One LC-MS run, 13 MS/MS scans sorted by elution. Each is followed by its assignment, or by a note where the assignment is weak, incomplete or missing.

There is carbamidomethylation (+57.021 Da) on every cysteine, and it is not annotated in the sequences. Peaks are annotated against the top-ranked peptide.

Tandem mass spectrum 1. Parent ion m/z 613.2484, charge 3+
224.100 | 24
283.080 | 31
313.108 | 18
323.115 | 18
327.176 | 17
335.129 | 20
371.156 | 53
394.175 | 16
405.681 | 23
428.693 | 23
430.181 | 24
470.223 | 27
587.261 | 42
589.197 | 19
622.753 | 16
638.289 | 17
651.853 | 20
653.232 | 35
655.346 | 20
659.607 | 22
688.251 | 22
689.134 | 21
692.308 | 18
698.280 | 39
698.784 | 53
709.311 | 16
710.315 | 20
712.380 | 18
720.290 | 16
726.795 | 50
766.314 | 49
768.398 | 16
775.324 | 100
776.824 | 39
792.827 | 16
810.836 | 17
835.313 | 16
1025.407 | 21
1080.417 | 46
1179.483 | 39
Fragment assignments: 371.156 (int DPAS), 698.280 (y12 2+), 698.784 (y12 2+ isotope), 709.311 (y5), 726.795 (y13 2+), 766.314 (y14-H2O 2+), 775.324 (y14 2+), 810.836 (y15 2+)
Ranking:
- GCAPGADPASNMCELCK: 0.90
Source protein: Serotransferrin (TF, Q8JHD1)
Neutral mass: 1836.723 Da

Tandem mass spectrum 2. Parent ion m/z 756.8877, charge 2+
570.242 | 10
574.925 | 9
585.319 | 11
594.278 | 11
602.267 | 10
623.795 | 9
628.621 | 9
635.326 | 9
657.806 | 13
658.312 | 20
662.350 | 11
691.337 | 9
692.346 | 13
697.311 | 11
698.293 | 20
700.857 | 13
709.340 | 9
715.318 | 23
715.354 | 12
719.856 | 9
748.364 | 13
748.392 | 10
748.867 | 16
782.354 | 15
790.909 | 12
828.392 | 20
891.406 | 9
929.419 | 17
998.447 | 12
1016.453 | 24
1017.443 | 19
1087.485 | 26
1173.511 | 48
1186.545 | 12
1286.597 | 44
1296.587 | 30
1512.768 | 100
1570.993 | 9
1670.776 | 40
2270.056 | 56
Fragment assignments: 691.337 (y5), 748.364 (p-NH3 2+), 748.867 (p-NH3 2+ isotope), 828.392 (y6), 1173.511 (y9), 1286.597 (y10), 1512.768 (p)
Ranking:
- ILLDTEHQTWEK: 0.90
Neutral mass: 1511.761 Da

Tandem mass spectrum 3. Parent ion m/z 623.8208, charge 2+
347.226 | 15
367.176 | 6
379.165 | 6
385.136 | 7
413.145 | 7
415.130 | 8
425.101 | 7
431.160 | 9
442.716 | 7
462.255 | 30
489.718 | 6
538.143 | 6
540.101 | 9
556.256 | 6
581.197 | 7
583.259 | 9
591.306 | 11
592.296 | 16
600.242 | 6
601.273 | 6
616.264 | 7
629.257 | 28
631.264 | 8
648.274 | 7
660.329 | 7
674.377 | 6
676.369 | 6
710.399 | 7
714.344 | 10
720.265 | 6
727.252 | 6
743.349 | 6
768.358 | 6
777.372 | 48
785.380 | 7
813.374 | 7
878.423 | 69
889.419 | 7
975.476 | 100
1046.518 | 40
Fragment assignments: 347.226 (y3), 462.255 (y4), 591.306 (y5), 629.257 (int PTWED), 777.372 (y6), 785.380 (b7), 878.423 (y7), 975.476 (y8), 1046.518 (y9)
Ranking:
- SLAPTWEDLSK: 0.99
Neutral mass: 1245.627 Da

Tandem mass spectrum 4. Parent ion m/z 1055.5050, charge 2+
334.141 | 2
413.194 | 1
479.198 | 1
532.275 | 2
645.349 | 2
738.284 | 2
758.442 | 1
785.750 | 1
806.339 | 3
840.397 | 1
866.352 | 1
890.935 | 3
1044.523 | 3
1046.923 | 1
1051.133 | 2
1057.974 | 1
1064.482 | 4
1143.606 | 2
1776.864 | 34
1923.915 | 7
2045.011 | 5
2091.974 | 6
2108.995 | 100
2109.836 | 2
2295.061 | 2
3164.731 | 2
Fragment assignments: 334.141 (b3), 532.275 (y5), 645.349 (y6), 758.442 (y7), 806.339 (b7), 840.397 (y15 2+), 1776.864 (y16), 1923.915 (y17)
Ranking:
- VSM(ox)PPYDTETQSLIDAAQK: 0.90
Neutral mass: 2108.995 Da

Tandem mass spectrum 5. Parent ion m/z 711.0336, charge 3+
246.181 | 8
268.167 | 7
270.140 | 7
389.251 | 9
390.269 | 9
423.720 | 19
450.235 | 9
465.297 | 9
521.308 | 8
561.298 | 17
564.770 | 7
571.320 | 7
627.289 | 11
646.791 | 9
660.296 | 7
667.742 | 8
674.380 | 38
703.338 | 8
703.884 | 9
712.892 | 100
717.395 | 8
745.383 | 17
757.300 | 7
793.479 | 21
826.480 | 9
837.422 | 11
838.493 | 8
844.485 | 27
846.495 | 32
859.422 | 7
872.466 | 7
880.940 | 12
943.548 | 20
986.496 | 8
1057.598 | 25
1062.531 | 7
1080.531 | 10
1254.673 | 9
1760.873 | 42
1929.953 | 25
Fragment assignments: 389.251 (y4), 561.298 (y6), 674.380 (y7), 826.480 (y9-H2O), 837.422 (y17 2+), 844.485 (y9), 880.940 (y18 2+), 943.548 (y10), 1057.598 (y11), 1760.873 (y18)
Ranking:
- SLGLSDSGEEVNVGILGDGGKK: 0.90
Neutral mass: 2130.079 Da

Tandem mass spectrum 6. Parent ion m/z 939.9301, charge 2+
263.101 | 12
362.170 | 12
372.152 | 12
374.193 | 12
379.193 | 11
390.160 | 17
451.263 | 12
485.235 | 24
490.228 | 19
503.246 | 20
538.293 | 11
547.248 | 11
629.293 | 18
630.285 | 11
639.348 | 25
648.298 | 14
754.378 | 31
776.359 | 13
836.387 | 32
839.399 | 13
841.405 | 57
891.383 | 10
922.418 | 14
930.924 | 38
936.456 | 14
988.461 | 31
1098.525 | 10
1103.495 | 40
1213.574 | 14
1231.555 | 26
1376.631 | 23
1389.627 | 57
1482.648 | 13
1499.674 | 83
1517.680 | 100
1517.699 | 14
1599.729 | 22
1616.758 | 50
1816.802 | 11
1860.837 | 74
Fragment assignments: 263.101 (b2), 362.170 (b3), 451.263 (y3), 490.228 (b4), 538.293 (y4), 547.248 (b5), 630.285 (b6-H2O), 639.348 (y5), 648.298 (b6), 754.378 (y6), 776.359 (b7), 841.405 (y7), 891.383 (b8), 930.924 (p-H2O 2+), 988.461 (y8), 1103.495 (y9), 1231.555 (y10), 1389.627 (y12), 1499.674 (y13-H2O), 1517.680 (y13), 1599.729 (y14-NH3), 1616.758 (y14)
Ranking:
- DFVQGTQDFSDTSYIR: 0.99
Neutral mass: 1877.846 Da

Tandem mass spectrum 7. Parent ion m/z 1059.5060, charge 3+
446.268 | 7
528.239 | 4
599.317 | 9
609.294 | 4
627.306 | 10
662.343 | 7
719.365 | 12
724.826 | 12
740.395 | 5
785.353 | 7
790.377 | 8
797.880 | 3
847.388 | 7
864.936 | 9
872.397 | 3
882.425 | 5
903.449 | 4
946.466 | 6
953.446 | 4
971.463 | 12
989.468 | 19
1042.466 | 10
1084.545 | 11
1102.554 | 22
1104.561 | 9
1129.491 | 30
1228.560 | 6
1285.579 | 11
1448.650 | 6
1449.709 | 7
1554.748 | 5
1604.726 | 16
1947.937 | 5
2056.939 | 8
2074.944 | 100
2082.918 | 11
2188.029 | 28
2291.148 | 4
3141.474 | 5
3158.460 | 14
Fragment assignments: 446.268 (y4), 528.239 (int PGNTTG), 662.343 (y6), 719.365 (y7), 724.826 (y13 2+), 785.353 (b8-H2O), 872.397 (b9-H2O), 882.425 (y8), 971.463 (b10-H2O), 989.468 (b10), 1042.466 (y9), 1084.545 (b11-H2O), 1102.554 (b11), 1129.491 (y10), 1228.560 (y11), 1285.579 (y12), 1448.650 (y13), 1554.748 (b16-H2O), 1604.726 (y15), 2056.939 (y20-H2O), 2074.944 (y20), 2188.029 (y21)
Ranking:
- QLGCGSTVSVLPGNTTGVYGVSCYGSESALR: 0.90
Neutral mass: 3175.496 Da

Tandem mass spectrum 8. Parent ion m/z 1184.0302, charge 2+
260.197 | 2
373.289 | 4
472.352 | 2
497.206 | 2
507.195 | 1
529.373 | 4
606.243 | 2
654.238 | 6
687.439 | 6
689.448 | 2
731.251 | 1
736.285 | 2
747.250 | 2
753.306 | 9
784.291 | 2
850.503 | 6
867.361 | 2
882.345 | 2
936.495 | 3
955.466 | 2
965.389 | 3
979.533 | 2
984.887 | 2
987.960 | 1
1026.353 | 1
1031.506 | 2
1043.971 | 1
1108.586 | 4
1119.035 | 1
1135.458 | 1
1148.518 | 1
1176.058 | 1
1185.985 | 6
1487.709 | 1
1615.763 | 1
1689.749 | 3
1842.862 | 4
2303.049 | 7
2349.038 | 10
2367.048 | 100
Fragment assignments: 260.197 (y2), 472.352 (y4), 507.195 (b4-H2O), 529.373 (y5), 654.238 (b5), 687.439 (y7), 753.306 (b6), 850.503 (y8), 882.345 (b7), 965.389 (b8-H2O), 979.533 (y9), 1043.971 (y18-H2O 2+), 1108.586 (y10), 1842.862 (y16), 2367.048 (p)
Ranking:
- FDDFEVETEM(ox)EEYGTGVILK: 0.99
Neutral mass: 2366.046 Da

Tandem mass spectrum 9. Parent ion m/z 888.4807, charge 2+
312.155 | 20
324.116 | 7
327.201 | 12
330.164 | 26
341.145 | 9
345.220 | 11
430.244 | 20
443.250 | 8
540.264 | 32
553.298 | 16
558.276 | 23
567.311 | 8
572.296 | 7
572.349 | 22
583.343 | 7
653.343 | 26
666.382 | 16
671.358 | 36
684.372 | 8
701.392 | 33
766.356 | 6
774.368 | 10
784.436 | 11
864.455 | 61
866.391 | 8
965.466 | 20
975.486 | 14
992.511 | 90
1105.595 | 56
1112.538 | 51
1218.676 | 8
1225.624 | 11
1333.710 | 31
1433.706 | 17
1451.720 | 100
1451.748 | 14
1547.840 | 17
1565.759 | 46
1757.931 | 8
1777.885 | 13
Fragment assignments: 312.155 (b3-H2O), 330.164 (b3), 345.220 (y3), 443.250 (b4), 540.264 (b5-H2O), 553.298 (y9 2+), 558.276 (b5), 572.349 (y5), 653.343 (b6-H2O), 671.358 (b6), 684.372 (y6-NH3), 701.392 (y6), 784.436 (b7), 864.455 (y7), 975.486 (y8-NH3), 992.511 (y8), 1105.595 (y9), 1218.676 (y10), 1333.710 (y11), 1547.840 (y13)
Ranking:
- EVTLDLLQYENIAVR: 0.99
Neutral mass: 1774.947 Da
Likely also present: LVNPEIFEYSGVWPK, charge 2, m/z 889.46; its peaks: 327.201 (b3), 430.244 (y3), 666.382 (b6), 965.466 (y8), 1112.538 (y9), 1225.624 (y10), 1451.720 (y12), 1565.759 (y13)

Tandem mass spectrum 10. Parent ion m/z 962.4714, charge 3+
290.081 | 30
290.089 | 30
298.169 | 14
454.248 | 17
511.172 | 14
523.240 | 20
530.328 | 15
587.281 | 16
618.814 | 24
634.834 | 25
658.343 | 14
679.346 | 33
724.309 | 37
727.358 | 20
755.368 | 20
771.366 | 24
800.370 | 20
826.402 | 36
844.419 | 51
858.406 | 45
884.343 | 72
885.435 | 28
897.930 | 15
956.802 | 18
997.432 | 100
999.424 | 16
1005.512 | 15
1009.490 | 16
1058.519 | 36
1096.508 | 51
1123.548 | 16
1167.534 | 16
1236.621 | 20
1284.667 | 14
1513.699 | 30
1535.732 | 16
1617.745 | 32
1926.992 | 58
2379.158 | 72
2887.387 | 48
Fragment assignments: 618.814 (b12 2+), 634.834 (y12 2+), 771.366 (y7), 800.370 (b15-H2O 2+), 858.406 (y8), 956.802 (p-NH3 3+), 1005.512 (b19-H2O 2+), 1009.490 (b10), 1058.519 (y10), 1123.548 (b11), 1236.621 (b12), 1513.699 (b14-NH3), 1617.745 (b15)
Ranking:
- (pyro)-QLAQGKPSESNIFM(ox)SPISISSAFAM(ox)TK: 0.90
Neutral mass: 2884.392 Da

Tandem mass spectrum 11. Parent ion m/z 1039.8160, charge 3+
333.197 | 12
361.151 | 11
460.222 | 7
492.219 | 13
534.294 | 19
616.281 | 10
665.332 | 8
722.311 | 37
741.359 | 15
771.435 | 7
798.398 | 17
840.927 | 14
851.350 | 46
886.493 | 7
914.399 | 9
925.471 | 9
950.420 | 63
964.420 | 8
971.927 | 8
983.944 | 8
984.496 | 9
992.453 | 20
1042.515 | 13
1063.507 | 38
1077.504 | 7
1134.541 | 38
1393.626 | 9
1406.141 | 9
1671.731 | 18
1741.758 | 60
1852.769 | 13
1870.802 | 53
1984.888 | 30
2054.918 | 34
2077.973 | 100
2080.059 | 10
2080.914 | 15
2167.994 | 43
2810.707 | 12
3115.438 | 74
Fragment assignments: 492.219 (y4), 534.294 (b5), 722.311 (y6), 851.350 (y7), 950.420 (y8), 964.420 (y25 3+), 1063.507 (y9), 1134.541 (y10), 1393.626 (b12), 1741.758 (b15), 1852.769 (b16-H2O), 1870.802 (b16), 2054.918 (b18), 2167.994 (b19)
Ranking:
- IISGYIM(ox)M(ox)TGMYYNAELAIVETECNAK: 0.35
- IISGYIMM(ox)TGM(ox)YYNAELAIVETECNAK: 0.30
- IISGYIM(ox)MTGM(ox)YYNAELAIVETECNAK: 0.25
The peaks do not settle the modification site.
Source protein: Alpha-2-HS-glycoprotein-like (ahsg1, A0A674ANR5)
Neutral mass: 3116.426 Da

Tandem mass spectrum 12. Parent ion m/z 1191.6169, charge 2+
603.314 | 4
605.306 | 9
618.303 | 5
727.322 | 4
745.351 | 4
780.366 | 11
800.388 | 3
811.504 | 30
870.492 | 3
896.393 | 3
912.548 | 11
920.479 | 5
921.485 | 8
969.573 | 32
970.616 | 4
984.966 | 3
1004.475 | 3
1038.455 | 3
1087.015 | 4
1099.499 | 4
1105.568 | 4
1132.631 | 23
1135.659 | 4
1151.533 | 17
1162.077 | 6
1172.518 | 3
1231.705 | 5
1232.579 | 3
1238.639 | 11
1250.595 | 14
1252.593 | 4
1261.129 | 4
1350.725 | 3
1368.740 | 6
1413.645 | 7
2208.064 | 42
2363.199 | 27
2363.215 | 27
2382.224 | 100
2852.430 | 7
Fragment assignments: 780.366 (b6), 811.504 (y8), 912.548 (y9), 969.573 (y10), 1004.475 (b8-H2O), 1132.631 (y11), 1151.533 (b9), 1231.705 (y12), 1232.579 (b10-H2O), 1250.595 (b10), 1413.645 (b11), 2382.224 (p)
Ranking:
- EYLTLCELEVYGTPAVNVALK: 0.90
Neutral mass: 2381.219 Da

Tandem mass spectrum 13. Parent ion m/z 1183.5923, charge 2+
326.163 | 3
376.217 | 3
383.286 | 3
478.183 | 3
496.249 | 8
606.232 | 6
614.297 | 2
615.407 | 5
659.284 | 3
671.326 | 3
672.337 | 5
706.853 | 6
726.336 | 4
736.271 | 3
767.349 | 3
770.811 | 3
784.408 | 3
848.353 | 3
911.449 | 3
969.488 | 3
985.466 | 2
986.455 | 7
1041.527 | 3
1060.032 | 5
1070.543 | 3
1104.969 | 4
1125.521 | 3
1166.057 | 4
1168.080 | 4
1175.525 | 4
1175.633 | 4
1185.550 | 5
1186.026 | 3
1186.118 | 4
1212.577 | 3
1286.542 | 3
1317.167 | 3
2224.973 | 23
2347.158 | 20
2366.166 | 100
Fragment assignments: 496.249 (y4), 671.326 (b7), 726.336 (y6), 784.408 (b8), 969.488 (y18 2+), 985.466 (y9), 1041.527 (b10), 1212.577 (y11), 2366.166 (p)
Ranking:
- DLSLGQGLEQLVQSTATESSFR: 0.90
Neutral mass: 2365.170 Da

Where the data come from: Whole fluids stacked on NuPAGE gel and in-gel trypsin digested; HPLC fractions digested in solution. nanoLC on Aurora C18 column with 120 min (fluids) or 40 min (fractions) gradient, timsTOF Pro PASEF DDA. Protein cleavage by trypsin. The instrument was timsTOF Pro.